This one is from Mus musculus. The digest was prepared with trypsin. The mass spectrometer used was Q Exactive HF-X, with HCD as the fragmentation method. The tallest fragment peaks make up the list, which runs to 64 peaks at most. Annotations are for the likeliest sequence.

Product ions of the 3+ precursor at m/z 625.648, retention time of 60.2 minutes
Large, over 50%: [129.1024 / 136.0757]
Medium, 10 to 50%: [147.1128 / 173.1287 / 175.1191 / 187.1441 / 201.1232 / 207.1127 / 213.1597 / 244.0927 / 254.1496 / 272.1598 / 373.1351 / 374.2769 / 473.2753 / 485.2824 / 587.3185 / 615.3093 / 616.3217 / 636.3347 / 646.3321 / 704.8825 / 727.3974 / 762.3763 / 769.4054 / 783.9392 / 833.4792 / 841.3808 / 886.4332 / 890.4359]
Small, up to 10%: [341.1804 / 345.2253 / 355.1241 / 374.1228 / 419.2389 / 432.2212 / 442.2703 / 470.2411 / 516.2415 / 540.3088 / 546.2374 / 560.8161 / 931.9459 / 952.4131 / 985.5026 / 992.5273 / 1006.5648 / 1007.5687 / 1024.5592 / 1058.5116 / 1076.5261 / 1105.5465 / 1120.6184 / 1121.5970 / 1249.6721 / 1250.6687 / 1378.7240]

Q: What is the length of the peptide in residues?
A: It contains 16 residues.

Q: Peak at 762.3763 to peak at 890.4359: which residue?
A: It works out to 128.0596, which fits glutamine (Q) (residue mass 128.0586).

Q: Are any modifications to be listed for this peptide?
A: None.

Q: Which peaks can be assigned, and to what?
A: 147.1128 y1; 636.3347 y6; 886.4332 y8; 985.5026 y9; 516.2415 b4; 615.3093 b5; 762.3763 b6; 890.4359 b7; 129.1024 y1-18; 587.3185 a5; 136.0757 imm(Y)

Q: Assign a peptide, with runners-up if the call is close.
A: REETVFQVSYPSAFSK
How sure: high
Further peaks fit a co-eluting peptide: ASLLSFQDEEEENEEVFKVKK, 4+, precursor 625.31. Ions: 272.1598 b3; 374.2769 y3; 1249.6721 y10; 1378.7240 y11